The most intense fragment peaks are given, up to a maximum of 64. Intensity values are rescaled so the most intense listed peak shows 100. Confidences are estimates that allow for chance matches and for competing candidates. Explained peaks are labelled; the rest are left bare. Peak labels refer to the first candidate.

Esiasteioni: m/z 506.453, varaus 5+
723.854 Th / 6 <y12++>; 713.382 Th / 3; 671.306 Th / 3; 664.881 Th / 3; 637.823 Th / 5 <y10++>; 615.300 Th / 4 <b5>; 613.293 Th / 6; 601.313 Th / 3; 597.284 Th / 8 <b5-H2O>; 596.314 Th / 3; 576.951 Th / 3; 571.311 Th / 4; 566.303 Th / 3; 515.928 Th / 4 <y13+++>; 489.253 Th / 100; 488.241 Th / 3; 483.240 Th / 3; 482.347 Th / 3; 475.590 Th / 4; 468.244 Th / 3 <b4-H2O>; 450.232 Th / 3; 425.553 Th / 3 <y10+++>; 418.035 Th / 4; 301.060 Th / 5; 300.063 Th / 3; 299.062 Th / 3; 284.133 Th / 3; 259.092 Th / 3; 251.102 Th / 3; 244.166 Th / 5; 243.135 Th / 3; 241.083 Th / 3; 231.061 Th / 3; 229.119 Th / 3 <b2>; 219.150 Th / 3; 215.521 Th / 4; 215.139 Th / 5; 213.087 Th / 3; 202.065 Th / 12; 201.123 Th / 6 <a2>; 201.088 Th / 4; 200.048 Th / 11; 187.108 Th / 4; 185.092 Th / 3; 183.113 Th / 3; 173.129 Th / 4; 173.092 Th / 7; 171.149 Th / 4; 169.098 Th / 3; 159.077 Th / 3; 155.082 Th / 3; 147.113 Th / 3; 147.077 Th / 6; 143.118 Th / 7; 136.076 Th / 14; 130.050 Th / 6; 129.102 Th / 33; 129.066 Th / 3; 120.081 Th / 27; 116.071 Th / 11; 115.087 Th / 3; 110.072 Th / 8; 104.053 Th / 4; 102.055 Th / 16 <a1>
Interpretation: EVKEEPAEAVGDWRKNIEDKAD, about even

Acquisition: The specimen is from Siniperca chuatsi. Sample details: material: fermented fish (Chouguiyu); treatment: spontaneous fermentation; time: 8 days fermentation; extract: peptide extract (0.01 M HCl, ethanol deproteinised). Enzyme: none (no digestion step). For these measurements the instrument was Q Exactive HF and fragmentation was done by HCD.